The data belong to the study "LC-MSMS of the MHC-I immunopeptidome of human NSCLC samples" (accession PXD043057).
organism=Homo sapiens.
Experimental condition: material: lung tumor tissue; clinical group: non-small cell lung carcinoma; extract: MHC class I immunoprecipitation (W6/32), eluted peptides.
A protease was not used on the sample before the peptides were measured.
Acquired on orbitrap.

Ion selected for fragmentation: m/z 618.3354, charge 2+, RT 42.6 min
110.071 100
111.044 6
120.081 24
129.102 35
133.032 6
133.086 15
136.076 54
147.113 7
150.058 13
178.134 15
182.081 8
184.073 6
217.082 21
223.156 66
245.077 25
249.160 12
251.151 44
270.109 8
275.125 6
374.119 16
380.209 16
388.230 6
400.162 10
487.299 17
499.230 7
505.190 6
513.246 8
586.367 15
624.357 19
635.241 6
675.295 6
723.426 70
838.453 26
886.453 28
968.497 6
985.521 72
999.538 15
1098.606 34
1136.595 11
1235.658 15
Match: HLFDHVVNRV - almost certain
Mods: none; Molecular formula: C56H86N18O14; Theoretical neutral mass: 1234.6571 Da; Mass error: -0.7 ppm; Intensity explained: 61%; Bonds covered: 7 of 9; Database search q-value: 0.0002; From protein: Unconventional myosin-VI (MYO6, Q9UM54); Protein's organism: Homo sapiens; Neutral mass: 1234.656 Da; Residues whose order the peaks leave open: N8-V10
What each peak is:
110.071 Imm-H
120.081 Imm-F
223.156 a2
251.151 b2
380.209 b3-H2O
388.230 y3
400.162 int. FDH
487.299 y4
499.230 int. FDHV
513.246 b4
586.367 y5
723.426 y6
838.453 y7
968.497 y8-NH3
985.521 y8
1098.606 y9
1235.658 precursor